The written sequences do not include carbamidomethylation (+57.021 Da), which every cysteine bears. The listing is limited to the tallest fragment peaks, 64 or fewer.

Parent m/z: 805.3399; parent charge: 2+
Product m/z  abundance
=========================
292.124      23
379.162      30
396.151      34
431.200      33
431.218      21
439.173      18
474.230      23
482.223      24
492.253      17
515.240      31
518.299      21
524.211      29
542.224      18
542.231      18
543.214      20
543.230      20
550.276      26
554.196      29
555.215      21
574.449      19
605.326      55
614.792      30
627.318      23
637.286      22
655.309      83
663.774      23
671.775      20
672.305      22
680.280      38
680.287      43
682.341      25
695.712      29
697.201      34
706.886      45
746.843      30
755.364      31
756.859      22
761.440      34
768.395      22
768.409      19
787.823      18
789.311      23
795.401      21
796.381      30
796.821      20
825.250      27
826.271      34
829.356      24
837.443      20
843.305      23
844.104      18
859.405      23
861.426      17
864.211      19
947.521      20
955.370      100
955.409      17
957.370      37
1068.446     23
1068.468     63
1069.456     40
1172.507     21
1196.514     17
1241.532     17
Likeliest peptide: YSYQLLQCDS(ph)PR 0.99
Modified residues: phosphorylation on S10
Precursor error: +0.6 ppm
From protein: Histone-lysine N-methyltransferase SETD5 (SETD5, Q9C0A6)
Position in protein: 1237-1248
Order taken from the database: Y1-S2, Q7-C8, S10-R12
Ions assigned: 379.162: int SYQ; 396.151: b(3)-H2O; 439.173: y(3); 518.299: int YQLL; 524.211: b(4)-H2O; 542.224: b(4); 554.196: y(4); 627.318: a(5); 655.309: b(5); 671.775: y(10)-NH3^2+; 680.287: y(10)^2+; 697.201: y(5)-NH3; 768.395: b(6); 796.821: precursor-NH3^2+; 825.250: y(6)-NH3; 955.370: y(7); 1068.446: y(8); 1196.514: y(9)

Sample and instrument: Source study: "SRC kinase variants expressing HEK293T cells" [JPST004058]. Origin (species): Homo sapiens. Conditions of this sample: strain: HEK293T; material: cell lysate; extract: TiO2 phosphopeptide enrichment. The proteins were cleaved with trypsin.